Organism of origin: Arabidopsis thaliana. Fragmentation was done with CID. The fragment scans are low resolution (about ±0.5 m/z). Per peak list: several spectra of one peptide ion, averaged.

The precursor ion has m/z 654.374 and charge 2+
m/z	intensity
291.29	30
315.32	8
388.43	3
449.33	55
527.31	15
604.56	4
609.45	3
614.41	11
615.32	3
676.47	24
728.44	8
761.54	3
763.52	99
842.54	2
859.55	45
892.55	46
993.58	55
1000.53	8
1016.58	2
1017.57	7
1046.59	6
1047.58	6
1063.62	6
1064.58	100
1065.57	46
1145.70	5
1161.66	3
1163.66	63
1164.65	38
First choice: [iTRAQ4plex]-VATESNLSAK[iTRAQ4plex], very high
Mods: an iTRAQ 4-plex tag on the N-terminus and an iTRAQ 4-plex tag on K10 | Calculated monoisotopic mass: 1306.7336 Da | Intensity explained: 82% | Cleavages seen: 7 of 9 | Protein: Probable mitochondrial-processing peptidase subunit beta, mitochondrial (MPPbeta, Q42290) | Residues: 108-117 | Residues whose order the peaks leave open: N6-L7, S8-A9
Identified fragments: y1 (291.29), b2 (315.32), a3 (388.43), y3 (449.33), b4-H2O (527.31), b5-H2O (614.41), b5-H2O iso1 (615.32), y5 (676.47), b6-H2O (728.44), y6 (763.52), b7-NH3 (842.54), b7 (859.55), y7 (892.55), y8 (993.58), b9-NH3 (1000.53), b9 (1017.57), y9-H2O (1046.59), y9-NH3 (1047.58), y9 (1064.58), y9 iso1 (1065.57)